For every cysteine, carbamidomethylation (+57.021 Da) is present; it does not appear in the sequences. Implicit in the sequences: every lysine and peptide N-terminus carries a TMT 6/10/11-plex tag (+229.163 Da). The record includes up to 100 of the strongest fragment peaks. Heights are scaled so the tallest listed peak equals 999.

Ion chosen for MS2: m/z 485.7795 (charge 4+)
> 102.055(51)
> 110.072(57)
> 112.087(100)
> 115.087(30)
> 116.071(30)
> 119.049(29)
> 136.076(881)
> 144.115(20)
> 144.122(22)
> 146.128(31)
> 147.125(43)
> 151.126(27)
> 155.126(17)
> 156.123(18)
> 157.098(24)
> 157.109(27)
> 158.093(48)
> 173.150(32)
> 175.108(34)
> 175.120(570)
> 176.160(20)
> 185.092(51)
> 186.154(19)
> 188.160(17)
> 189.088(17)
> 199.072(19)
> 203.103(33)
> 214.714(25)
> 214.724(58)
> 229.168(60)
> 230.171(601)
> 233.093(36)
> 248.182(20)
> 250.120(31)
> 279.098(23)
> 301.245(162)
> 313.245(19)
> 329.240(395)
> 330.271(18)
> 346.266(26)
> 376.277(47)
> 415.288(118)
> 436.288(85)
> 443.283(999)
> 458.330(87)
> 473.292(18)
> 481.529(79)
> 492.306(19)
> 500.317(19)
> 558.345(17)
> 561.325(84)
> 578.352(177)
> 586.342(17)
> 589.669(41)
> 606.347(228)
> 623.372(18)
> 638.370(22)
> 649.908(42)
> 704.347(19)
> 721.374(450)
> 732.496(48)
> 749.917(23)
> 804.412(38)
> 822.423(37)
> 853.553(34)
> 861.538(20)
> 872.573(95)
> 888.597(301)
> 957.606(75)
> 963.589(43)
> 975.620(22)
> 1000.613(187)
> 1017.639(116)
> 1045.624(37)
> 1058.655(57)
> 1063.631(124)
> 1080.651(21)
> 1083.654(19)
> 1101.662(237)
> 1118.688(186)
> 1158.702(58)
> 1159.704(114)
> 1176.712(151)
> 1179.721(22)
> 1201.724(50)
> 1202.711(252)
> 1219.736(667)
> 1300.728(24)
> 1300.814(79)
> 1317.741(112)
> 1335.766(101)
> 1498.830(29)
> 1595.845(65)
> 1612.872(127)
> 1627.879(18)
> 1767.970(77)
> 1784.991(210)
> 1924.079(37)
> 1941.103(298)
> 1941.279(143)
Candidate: VNYDTTESKLRR (99%)
Calculated monoisotopic mass: 1939.0893 Da
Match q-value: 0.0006
Protein's organism: Homo sapiens
Peak assignments:
102.055	immonium E
112.087	immonium R-17
136.076	immonium Y
157.109	y1-18
158.093	y1-17
175.108	internal-TT-28
175.120	y1
185.092	internal-TT-18
203.103	internal-TT
230.171	cleaved tag
279.098	internal-YD
301.245	a1
329.240	b1
415.288	a2
436.288	y5-17^2
443.283	b2
481.529	precursor-17^4
500.317	y6-18^2
578.352	a3
606.347	b3
704.347	b4-17
721.374	b4
804.412	b5-18
822.423	b5
888.597	y5
1000.613	y6-17
1017.639	y6
1101.662	y7-17
1118.688	y7
1201.724	y8-18
1202.711	y8-17
1219.736	y8
1317.741	y9-17

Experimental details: The analysed material came from Homo sapiens. Sample details: strain: iPSC line with NKX2-1 GFP and SFTPC tdTomato reporters; material: iPSC-derived alveolar epithelial type 2 cells; genotype: doxycycline-inducible KRAS G12D in AAVS1; extract: whole proteome; tmt mix: doxycycline vs vehicle. enzyme=trypsin. Instrument = Q Exactive HF-X. Fragments with a clear isotope pattern were recalculated as singly charged ions.